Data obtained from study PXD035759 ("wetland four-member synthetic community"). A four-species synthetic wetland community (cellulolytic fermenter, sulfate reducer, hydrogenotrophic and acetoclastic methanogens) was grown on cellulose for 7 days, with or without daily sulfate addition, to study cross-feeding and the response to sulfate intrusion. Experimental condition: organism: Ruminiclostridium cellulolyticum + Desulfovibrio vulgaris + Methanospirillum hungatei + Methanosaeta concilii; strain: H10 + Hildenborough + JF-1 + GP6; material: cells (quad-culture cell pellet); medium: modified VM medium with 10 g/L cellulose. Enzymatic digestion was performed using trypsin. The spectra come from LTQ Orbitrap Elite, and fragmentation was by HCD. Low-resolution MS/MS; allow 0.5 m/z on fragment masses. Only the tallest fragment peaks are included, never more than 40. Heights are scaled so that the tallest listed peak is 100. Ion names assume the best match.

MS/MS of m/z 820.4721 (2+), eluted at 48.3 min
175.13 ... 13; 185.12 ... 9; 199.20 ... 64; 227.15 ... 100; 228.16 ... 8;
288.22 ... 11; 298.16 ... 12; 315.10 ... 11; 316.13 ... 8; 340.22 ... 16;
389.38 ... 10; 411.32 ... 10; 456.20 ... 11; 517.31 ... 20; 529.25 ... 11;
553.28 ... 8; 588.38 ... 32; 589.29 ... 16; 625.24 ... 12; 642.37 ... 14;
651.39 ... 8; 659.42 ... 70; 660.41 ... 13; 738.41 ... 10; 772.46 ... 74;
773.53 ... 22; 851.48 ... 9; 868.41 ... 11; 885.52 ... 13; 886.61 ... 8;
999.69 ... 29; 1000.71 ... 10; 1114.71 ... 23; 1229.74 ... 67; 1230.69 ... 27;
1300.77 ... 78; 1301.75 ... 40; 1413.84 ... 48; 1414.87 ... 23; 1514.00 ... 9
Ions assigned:
175.13	y1 +R
288.22	y2 +L
389.38	y3 +T
517.31	y4 +Q
588.38	y5 +A
659.42	y6 +A
772.46	y7 +L
885.52	y8 +L
999.69	y9 +N
1114.71	y10 +D
1229.74	y11 +D
1300.77	y12 +A
1413.84	y13 +I
227.15	b2 +IL
340.22	b3 +I
411.32	b4 +A
868.41	b8
642.37	y6-NH3
738.41	b7-NH3
851.48	b8-NH3
199.20	a2
589.29	y5 M+1
660.41	y6 M+1
773.53	y7 M+1
886.61	y8 M+1
1000.71	y9 M+1
1230.69	y11 M+1
1301.75	y12 M+1
1414.87	y13 M+1
Leading candidate: ILIADDNLLAAQTLR, probability 0.99
PTMs: none | Elemental formula: C72H126N20O23 | Calculated monoisotopic mass: 1638.9305 Da | Share of listed intensity explained: 89% | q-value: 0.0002 | Protein: Stage 0 sporulation protein A homolog (Ccel_2425, B8I5L9) | Organism: Ruminiclostridium cellulolyticum | Residues whose order the peaks leave open: none